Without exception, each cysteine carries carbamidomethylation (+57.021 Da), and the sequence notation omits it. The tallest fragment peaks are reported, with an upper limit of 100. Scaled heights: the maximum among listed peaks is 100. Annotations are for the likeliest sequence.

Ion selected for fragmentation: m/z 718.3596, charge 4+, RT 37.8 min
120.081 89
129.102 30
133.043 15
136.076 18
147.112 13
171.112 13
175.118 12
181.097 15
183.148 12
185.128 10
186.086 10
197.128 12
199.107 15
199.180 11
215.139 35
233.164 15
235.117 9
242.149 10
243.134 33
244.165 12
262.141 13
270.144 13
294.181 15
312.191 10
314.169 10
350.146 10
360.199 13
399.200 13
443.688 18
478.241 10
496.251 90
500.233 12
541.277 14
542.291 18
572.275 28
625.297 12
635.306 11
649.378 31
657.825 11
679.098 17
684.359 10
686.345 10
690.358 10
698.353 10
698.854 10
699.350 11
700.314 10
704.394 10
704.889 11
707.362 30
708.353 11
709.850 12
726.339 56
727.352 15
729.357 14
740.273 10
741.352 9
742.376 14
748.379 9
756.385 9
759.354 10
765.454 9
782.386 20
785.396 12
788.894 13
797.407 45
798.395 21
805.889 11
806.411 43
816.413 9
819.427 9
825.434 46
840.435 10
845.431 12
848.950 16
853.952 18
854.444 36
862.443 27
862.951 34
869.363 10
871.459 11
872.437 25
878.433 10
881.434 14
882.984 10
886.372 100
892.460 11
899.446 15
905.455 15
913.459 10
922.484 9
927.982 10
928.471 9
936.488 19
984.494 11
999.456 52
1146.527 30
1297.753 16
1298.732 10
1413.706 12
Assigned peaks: 147.112 y1+ | 262.141 y2+ | 399.200 y3+ | 496.251 y4+ | 625.297 y5+ | 726.339 y6+ | 886.372 y7+ | 443.688 y7++ | 999.456 y8+ | 500.233 y8++ | 1146.527 y9+ | 729.357 y12++ | 759.354 b6+ | 872.437 b7+ | 657.825 b11++ | 1413.706 b12+ | 707.362 b12++ | 806.411 b14++ | 862.951 b15++ | 936.488 b16++ | 129.102 y1-H2O+ | 478.241 y4-H2O+ | 805.889 y14-NH3++ | 862.443 y15-H2O++ | 698.353 b12-H2O++ | 698.854 b12-NH3++ | 797.407 b14-H2O++ | 853.952 b15-H2O++ | 854.444 b15-NH3++ | 927.982 b16-NH3++ | 171.112 int AV | 181.097 int PT-H2O | 186.086 int NA | 197.128 int VP | 199.107 int PT | 215.139 int TI | 235.117 int PH | 294.181 int PTI-H2O | 312.191 int PTI | 350.146 int PHD | 120.081 imm F | 133.043 imm C(cam) | 699.350 b12-NH3++ isotope
Suggested sequence: ECNNKLLKENAVPTIFLCTEPHDK
P(correct): 99%
PTMs: only the fixed ones
Elemental formula: C124H200N34O40S2
Theoretical neutral mass: 2869.4102 Da
Mass error: -0.3 ppm
Cleavages seen: 14 of 23
Order not fixed by the main ion series: E1-L6, K8-A11, P13-T14

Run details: Sample conditions: run type: standard. MS/MS fragmentation: HCD. Origin: chemical peptide synthesis.